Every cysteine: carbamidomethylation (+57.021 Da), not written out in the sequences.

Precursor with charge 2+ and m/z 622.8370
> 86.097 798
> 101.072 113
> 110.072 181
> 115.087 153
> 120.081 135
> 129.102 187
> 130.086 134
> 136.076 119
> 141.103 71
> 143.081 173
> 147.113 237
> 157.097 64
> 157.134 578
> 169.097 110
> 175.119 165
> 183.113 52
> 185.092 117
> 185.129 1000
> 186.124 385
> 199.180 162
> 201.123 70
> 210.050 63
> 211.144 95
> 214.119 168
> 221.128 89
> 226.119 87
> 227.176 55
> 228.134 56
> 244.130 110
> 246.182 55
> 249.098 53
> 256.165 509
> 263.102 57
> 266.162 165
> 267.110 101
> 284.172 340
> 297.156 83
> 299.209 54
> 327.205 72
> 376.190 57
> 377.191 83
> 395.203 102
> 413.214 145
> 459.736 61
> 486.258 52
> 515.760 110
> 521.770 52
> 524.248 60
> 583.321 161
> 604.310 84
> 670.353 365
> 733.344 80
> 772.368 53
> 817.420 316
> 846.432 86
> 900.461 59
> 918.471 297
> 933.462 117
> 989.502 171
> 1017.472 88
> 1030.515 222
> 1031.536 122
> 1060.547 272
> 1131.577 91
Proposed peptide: LAAATFSGIEHK (confidence 99%)
Cleavages seen: 10 of 11
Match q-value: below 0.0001
Protein's organism: Caenorhabditis elegans
Order not fixed by the main ion series: G8-I9
Matched peaks: L/I immonium = 86.097 | H immonium = 110.072 | int. AA-CO = 115.087 | F immonium = 120.081 | y1-H2O = 129.102 | y1-NH3 = 130.086 | int. AA = 143.081 | y1 = 147.113 | a2 = 157.134 | b2 = 185.129 | int. AAA = 214.119 | int. AAT-H2O = 226.119 | int. AAT = 244.130 | int. EH-H2O = 249.098 | b3 = 256.165 | y2-H2O = 266.162 | int. EH = 267.110 | y2 = 284.172 | a4 = 299.209 | b4 = 327.205 | y3-H2O = 395.203 | y3 = 413.214 | y8²⁺ = 459.736 | y10-H2O²⁺ = 521.770 | y5 = 583.321 | y6 = 670.353 | y7 = 817.420 | y8-H2O = 900.461 | y8 = 918.471 | y9 = 989.502 | y10 = 1060.547 | y11 = 1131.577

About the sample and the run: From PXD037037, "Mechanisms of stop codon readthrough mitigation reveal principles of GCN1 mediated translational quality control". Species in the dataset: Caenorhabditis elegans and Homo sapiens. Peptides were produced with trypsin as the protease. Instrument: Q Exactive HF (fragmentation by HCD).